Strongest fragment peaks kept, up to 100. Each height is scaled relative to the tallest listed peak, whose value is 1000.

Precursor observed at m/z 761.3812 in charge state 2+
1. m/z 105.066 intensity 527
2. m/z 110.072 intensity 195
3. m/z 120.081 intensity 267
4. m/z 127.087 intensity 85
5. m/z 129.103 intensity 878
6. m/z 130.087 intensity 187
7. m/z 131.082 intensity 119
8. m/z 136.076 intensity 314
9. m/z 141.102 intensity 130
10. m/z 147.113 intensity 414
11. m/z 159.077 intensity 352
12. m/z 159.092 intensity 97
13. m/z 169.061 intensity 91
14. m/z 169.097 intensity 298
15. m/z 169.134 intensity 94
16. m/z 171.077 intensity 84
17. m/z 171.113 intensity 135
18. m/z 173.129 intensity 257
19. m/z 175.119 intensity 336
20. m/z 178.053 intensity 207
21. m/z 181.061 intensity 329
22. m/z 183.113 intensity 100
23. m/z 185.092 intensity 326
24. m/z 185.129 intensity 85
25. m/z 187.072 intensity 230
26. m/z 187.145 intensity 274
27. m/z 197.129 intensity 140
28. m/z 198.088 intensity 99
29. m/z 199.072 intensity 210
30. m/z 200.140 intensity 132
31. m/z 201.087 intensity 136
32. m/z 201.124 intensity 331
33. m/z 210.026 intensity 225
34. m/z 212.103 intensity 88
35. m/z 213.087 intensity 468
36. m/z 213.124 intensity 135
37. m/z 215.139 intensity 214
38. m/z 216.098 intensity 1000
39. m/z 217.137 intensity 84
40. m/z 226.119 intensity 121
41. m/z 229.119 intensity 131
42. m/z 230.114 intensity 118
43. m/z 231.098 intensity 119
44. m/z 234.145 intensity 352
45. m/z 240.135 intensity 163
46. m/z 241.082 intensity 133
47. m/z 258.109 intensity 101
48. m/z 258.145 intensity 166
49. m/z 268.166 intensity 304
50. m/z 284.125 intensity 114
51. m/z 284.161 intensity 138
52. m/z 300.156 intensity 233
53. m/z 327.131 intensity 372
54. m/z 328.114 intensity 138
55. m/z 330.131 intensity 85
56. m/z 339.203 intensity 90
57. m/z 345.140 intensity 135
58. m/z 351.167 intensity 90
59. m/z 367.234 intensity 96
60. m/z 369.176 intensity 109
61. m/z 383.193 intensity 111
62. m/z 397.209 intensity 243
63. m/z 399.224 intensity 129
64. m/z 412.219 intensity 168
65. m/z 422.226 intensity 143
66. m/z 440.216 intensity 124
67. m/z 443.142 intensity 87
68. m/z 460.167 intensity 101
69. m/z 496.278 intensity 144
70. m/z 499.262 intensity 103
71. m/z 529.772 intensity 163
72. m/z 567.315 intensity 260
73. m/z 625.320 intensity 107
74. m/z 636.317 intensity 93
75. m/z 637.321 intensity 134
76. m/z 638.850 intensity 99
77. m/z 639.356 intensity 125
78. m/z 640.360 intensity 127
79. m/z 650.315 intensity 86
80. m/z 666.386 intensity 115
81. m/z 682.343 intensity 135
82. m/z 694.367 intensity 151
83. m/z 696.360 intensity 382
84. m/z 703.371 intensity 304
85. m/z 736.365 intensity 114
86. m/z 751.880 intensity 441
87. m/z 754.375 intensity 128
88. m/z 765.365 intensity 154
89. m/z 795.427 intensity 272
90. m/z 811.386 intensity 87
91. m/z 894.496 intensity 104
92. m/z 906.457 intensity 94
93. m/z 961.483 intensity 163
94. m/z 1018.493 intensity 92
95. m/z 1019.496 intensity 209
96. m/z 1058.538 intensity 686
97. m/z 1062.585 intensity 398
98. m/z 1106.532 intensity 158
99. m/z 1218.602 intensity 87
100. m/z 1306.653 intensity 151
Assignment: no peptide assigned
Precursor neutral mass: 1520.748 Da

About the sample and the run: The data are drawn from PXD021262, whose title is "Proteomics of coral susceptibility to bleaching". Experimental condition: organism: Montipora capitata; material: coral tissue and skeletal matrix. Proteolysis was carried out with trypsin. Which instrument and fragmentation? Q Exactive and HCD.